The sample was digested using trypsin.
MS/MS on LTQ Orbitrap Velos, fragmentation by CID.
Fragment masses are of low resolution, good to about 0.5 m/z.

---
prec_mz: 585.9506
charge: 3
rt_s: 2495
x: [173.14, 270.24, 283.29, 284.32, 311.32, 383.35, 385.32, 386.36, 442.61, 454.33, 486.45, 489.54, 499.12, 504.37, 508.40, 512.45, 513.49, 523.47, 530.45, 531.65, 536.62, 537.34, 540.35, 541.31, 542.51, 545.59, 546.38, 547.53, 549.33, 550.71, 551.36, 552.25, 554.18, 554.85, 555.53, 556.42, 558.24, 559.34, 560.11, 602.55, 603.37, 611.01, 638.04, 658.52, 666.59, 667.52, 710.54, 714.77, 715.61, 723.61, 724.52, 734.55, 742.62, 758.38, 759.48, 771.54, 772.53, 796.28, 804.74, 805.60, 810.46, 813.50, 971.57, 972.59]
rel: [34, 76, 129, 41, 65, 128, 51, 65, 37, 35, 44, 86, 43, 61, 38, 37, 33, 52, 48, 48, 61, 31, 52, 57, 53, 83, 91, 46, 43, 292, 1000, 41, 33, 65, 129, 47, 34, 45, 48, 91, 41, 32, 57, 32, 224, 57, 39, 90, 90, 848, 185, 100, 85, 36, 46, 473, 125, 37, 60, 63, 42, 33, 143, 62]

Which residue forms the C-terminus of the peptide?
H, that is, histidine.

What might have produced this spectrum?
FYNGALIDEHGAAAVAH
Probability correct: 0.95

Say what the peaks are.
283.29: a2, 311.32: b2, 489.54: y10^2, 545.59: y11^2, 602.55: y12^2, 638.04: y13^2, 666.59: y14^2, 714.77: y15-H2O^2 or y15-NH3^2, 723.61: y15^2